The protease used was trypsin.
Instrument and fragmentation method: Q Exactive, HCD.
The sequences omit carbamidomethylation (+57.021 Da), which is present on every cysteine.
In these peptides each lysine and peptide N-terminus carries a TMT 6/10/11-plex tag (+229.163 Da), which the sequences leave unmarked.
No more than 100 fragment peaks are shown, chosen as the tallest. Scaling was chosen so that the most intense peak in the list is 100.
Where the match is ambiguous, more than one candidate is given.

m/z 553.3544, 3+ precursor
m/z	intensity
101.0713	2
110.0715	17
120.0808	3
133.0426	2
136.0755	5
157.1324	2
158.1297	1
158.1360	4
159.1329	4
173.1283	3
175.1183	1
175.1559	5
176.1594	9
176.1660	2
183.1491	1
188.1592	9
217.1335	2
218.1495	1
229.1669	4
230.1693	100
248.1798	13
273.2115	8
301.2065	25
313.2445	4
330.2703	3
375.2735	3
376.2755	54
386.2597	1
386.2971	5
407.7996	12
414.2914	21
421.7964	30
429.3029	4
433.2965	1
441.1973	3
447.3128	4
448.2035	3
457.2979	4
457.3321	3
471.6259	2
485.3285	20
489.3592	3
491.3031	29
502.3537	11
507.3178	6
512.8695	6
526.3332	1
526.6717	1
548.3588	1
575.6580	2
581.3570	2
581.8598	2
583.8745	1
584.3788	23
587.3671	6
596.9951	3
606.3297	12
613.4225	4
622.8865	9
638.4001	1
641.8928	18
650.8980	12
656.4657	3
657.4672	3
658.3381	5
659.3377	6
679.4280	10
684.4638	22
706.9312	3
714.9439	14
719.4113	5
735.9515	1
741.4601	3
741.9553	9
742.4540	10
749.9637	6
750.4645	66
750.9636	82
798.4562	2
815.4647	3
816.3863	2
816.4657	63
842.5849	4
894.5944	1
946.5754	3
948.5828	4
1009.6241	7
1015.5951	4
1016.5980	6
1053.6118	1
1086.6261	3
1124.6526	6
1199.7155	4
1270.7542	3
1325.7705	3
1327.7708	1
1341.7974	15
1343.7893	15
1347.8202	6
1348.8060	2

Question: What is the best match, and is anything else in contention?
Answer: ALAKPLDDK
Confidence: confident

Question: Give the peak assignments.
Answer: 230.17 is intact tag, 273.21 is a1, 301.21 is b1, 376.28 is y1, 386.30 is a2, 414.29 is b2, 421.80 is b4^2+, 441.20 is int PLDD, 457.33 is a3, 485.33 is b3, 491.30 is y2, 584.38 is b7^2+, 587.37 is y6^2+, 606.33 is y3, 622.89 is y7^2+, 641.89 is b8^2+, 679.43 is y8^2+, 719.41 is y4, 798.46 is y5-18, 816.47 is y5, 842.58 is b4